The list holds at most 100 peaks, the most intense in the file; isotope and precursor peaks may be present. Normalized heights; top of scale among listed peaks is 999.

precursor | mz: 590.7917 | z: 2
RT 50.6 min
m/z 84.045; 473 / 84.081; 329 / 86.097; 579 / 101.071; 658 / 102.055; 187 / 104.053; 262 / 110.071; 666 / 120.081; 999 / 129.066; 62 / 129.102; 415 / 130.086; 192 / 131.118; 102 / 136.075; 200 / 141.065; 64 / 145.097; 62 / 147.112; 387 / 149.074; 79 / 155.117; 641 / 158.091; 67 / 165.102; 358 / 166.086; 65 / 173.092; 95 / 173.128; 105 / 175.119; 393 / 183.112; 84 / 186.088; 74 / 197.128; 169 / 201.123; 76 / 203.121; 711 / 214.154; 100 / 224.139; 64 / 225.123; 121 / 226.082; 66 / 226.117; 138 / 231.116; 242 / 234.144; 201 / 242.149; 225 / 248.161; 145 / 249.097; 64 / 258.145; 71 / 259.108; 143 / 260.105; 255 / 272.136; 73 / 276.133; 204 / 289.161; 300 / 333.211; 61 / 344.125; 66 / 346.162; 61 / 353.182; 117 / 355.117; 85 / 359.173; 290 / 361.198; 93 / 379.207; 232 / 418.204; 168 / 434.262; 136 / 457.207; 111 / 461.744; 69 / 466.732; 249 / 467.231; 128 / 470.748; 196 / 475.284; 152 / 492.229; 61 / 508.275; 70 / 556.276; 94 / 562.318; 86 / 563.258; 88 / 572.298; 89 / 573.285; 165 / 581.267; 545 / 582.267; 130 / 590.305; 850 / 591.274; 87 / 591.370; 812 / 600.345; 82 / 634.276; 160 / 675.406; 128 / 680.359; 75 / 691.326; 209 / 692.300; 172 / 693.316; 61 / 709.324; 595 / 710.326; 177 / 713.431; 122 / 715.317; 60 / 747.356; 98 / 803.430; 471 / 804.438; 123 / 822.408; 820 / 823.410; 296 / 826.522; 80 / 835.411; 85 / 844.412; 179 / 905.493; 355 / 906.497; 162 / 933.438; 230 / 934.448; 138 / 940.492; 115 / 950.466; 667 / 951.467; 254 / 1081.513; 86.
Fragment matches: 175.119 y1, 289.161 y2, 418.204 y3, 581.267 y4, 709.324 y5, 822.408 y6, 950.466 y7, 1081.513 y8, 231.116 b2, 359.173 b3, 158.091 y1-NH3, 272.136 y2-NH3, 563.258 y4-H2O, 692.300 y5-NH3, 346.162 y5-H2O++, 933.438 y7-NH3, 466.732 y7-H2O++, 203.121 a2, 84.045 E-H2O immonium, 86.097 L/I immonium, 101.071 Q immonium, 102.055 E immonium, 104.053 M immonium, 136.075 Y immonium, 467.231 y7-H2O++ isotope, 582.267 y4 isotope, 710.326 y5 isotope, 823.410 y6 isotope, 934.448 y7-NH3 isotope, 951.467 y7 isotope
Candidates, best first:
- VMQLQYENR: very high, 99%
Calculated mass: 1179.5706 Da; Precursor error: -1.5 ppm; Taxon: Mus musculus; Precursor neutral mass: 1179.569 Da; Order not fixed by the main ion series: none

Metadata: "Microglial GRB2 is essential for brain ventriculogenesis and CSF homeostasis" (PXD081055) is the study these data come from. The biological material was derived from Mus musculus. Conditions of this sample: material: whole brain; genotype: wild type (Grb2 fl/fl control). Cleaved with trypsin. How were the spectra acquired? On Q Exactive Plus, using HCD.